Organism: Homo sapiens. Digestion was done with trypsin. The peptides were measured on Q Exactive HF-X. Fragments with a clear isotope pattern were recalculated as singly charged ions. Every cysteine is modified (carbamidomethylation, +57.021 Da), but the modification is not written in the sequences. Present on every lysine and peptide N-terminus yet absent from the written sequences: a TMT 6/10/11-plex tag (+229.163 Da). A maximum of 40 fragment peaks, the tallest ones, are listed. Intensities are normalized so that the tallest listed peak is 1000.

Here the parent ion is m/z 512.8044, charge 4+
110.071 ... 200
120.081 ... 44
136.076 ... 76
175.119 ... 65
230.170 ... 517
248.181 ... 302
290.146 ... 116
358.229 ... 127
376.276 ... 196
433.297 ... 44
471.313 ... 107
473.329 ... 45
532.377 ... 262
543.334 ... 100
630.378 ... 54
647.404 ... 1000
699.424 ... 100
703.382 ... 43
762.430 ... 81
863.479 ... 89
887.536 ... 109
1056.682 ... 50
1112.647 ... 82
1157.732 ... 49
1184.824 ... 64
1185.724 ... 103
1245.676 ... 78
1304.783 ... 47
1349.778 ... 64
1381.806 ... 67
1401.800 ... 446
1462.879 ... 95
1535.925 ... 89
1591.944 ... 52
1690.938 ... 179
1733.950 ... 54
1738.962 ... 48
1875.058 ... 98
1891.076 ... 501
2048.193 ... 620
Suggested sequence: QLIDKETN(deam)DRK [0.99]
Error: +0.1 ppm
Matched intensity: 60%
Cleavages seen: 9 of 10
Protein: Desmoplakin (DSP, P15924)
Species: Homo sapiens
Precursor neutral mass: 2047.188 Da
Interpreted peaks: 230.170 = whole tag, 358.229 = b1+, 376.276 = y1+, 471.313 = b2+, 532.377 = y2+, 630.378 = y3-NH3+, 647.404 = y3+, 699.424 = b4+, 703.382 = int DKET, 762.430 = y4+, 863.479 = y5+, 1056.682 = b5+, 1157.732 = a6+, 1185.724 = b6+, 1349.778 = y7+, 1401.800 = b8+, 2048.193 = precursor+